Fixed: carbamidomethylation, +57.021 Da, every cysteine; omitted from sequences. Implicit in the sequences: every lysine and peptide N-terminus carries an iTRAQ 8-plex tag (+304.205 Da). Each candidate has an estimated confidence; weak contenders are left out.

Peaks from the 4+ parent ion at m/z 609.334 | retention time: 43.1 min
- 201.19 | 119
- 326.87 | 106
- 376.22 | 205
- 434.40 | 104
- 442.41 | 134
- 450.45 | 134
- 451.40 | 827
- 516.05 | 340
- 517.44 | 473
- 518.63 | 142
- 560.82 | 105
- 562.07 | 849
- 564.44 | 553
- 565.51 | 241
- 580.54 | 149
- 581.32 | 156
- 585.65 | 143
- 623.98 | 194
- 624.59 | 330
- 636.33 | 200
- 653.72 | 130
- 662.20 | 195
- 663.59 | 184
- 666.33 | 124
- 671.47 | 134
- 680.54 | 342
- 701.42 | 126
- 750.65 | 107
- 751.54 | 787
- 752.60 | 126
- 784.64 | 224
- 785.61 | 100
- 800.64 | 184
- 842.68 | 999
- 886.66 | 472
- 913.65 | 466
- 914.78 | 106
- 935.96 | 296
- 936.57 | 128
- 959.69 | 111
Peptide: VLYAPGEEPDHCVVIK
Estimated probability: 90%
Lower-ranked matches: -
Modifications: only the fixed ones
Chemical formula: C96[13C]14H176N26[15N]2O31S
Theoretical neutral mass: 2433.3187 Da
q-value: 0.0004
Peaks accounted for: {"451.40": "y1", "564.44": "y2", "663.59": "y3", "636.33": "y8^2", "842.68": "y12^2", "562.07": "y12^3", "959.69": "y14^2", "517.44": "b2", "680.54": "b3", "751.54": "b4", "886.66": "b13^2", "935.96": "b14^2", "434.40": "y1-17", "518.63": "b2 isotope", "565.51": "y2 isotope", "752.60": "b4 isotope"}

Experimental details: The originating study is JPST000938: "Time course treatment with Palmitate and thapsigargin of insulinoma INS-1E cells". The sample was prepared from Rattus rattus. Conditions of this sample: material: INS-1E insulinoma cells; strain: INS-1E. Protease: trypsin. Instrument: LTQ Orbitrap Velos (fragmentation by CID). Fragment tolerance: 0.5 m/z.